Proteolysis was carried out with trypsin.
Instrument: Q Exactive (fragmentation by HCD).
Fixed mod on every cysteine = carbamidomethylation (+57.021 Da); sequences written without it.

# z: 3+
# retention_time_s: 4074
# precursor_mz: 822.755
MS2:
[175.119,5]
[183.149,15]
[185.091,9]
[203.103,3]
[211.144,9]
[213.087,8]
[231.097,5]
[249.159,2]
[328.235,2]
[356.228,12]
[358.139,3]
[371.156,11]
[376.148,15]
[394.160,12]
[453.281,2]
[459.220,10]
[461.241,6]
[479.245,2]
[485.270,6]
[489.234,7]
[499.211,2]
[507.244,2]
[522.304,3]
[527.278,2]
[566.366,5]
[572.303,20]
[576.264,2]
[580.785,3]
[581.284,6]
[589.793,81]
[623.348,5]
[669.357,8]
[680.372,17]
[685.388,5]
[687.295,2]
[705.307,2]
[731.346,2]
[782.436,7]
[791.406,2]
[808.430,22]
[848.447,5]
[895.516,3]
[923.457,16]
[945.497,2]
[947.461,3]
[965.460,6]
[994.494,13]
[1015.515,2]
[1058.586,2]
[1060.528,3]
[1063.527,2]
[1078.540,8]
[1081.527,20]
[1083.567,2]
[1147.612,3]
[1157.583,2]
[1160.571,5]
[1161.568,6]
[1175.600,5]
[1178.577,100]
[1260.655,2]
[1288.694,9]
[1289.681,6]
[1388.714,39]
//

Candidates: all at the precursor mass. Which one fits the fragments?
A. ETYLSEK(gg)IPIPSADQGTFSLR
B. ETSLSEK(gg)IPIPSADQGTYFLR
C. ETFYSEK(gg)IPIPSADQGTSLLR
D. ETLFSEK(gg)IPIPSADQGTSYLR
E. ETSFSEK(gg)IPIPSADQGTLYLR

Option: A; peptide: ETYLSEK(gg)IPIPSADQGTFSLR.

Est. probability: 99%
Annotation: y11 = 1178.58, y11++ = 589.79, y13 = 1388.71, y7 = 808.43, internal LSEK(gg) = 572.30, y10 = 1081.53, y6 = 680.37, y8 = 923.46, b3-H2O = 376.15, internal IP-CO = 183.15, y9 = 994.49, b3 = 394.16, internal K(gg)I = 356.23, internal PSAD = 371.16, internal SEK(gg) = 459.22, internal PS = 185.09, internal IP = 211.14, b8 = 1078.54, b2-H2O = 213.09, b4-H2O = 489.23, y11-H2O isotope = 1161.57, y11-NH3++ = 581.28, b7 = 965.46, internal EK(gg)I = 485.27, internal K(gg)IPI = 566.37, y11-H2O = 1160.57, b2 = 231.10, y5 = 623.35, b9 = 1175.60, y1 = 175.12, y4 = 522.30, y11-H2O++ = 580.79, a2 = 203.10, b8-H2O = 1060.53, b9-H2O = 1157.58, b6-H2O = 705.31, internal K(gg)I-CO = 328.24, y7-NH3 = 791.41, internal PSADQ = 499.21, internal K(gg)IP = 453.28, b4 = 507.24, b5-H2O = 576.26